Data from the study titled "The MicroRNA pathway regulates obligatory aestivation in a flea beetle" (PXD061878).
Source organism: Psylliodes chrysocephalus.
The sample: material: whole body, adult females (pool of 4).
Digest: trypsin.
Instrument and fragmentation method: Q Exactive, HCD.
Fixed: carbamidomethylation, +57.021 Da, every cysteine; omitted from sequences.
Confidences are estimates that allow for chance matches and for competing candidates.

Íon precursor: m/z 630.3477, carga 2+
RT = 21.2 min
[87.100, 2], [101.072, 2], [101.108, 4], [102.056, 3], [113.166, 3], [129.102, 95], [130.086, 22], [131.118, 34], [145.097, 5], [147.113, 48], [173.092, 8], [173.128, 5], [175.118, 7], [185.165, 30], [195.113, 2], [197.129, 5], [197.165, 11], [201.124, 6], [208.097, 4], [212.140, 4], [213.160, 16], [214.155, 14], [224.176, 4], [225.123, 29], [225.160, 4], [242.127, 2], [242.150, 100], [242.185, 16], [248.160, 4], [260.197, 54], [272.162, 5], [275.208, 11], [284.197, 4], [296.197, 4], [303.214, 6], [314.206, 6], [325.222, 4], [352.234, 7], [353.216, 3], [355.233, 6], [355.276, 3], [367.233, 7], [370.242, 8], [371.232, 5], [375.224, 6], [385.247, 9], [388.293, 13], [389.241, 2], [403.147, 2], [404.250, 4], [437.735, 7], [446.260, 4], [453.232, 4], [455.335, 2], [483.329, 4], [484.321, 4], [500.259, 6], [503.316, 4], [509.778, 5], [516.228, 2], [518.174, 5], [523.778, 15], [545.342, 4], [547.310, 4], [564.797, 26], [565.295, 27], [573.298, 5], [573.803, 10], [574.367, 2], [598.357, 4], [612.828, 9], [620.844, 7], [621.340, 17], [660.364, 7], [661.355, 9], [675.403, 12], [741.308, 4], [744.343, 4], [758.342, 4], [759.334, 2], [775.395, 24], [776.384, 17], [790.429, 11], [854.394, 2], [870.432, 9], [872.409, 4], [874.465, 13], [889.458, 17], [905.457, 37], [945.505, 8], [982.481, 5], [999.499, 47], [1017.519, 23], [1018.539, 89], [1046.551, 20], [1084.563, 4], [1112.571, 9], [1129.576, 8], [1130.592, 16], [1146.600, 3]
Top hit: KIQIDNTADIK picked at isotope +1
Confidence in the match: very likely
Elemental formula: C54H95N15O19
Calculated mass: 1257.6929 Da
Matched intensity: 37%
Bond coverage: 10 of 10
Species: Psylliodes chrysocephalus
Observed mass: 1258.681 Da (M+1 peak)
Fragment assignments:
101.07 → immonium Q
101.11 → a1
129.10 → y1-H2O
130.09 → y1-NH3
147.11 → y1
224.18 → b2-H2O
225.16 → b2-NH3
242.19 → b2
260.20 → y2
352.23 → b3-H2O
353.22 → b3-NH3
355.23 → internal-IQI
370.24 → b3
375.22 → y3
446.26 → y4
455.34 → a4
483.33 → b4
500.26 → b9++
547.31 → y5
598.36 → b5
620.84 → parent-H2O++
621.34 → parent-NH3++
661.36 → y6
776.38 → y7
889.46 → y8
982.48 → b9-NH3
999.50 → b9
1017.52 → y9
1130.59 → y10